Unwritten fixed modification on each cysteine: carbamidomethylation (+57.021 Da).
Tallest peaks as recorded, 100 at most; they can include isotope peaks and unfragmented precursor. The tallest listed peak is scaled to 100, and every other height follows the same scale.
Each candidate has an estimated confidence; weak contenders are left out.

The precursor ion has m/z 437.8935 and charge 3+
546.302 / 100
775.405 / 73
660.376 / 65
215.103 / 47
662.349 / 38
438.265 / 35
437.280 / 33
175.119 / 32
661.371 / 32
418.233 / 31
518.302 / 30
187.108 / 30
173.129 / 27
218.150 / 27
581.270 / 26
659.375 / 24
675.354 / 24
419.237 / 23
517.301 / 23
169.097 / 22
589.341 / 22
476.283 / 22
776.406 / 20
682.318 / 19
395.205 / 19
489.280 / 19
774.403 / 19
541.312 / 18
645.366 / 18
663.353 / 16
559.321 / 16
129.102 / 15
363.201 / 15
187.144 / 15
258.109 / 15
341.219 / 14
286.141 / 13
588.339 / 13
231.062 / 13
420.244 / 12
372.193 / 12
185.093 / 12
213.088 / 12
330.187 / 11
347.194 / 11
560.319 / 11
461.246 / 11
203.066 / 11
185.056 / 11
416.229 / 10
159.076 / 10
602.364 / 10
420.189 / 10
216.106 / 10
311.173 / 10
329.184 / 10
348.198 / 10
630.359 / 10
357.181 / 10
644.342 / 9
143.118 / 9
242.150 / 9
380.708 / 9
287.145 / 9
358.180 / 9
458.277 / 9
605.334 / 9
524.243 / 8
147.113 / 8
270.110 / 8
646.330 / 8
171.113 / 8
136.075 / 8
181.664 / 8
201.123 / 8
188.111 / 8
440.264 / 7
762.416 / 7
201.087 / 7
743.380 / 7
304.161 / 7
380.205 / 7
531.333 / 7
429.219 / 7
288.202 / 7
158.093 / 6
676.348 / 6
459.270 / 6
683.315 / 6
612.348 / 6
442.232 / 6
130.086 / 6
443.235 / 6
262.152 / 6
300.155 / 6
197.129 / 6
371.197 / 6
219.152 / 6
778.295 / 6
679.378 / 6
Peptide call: RTVTTATGEGYR (prob. 0.90)
PTMs: none | Mass error: +0.6 ppm | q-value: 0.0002 | Protein match: Long-chain-fatty-acid--CoA ligase FadD13 (fadD14, O53406) | Protein positions: 26-37 | Protein's organism: Mycobacterium tuberculosis | Measured neutral mass: 1310.659 Da | Order not fixed by the main ion series: R1-T4, G10-Y11
Fragment annotation: 136.075: imm Y, 158.093: y1-NH3, 175.119: y1, 395.205: y3, 440.264: b4-H2O, 458.277: b4, 524.243: y4, 541.312: b5-H2O, 559.321: b5, 581.270: y5, 602.364: a6, 612.348: b6-H2O, 630.359: b6, 682.318: y6, 683.315: y6 13C
Probably mixed in: VDAAVAEAK (2+), giving 147.113: y1, 215.103: b2, 218.150: y2, 286.141: b3, 347.194: y3, 357.181: b4, 418.233: y4, 517.301: y5, 588.339: y6, 659.375: y7, 774.403: y8

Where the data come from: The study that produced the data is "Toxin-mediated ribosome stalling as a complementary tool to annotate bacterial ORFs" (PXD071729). The analysed material came from Mycobacterium tuberculosis H37Rv. Protease for the digest: trypsin. The data come from Orbitrap Eclipse.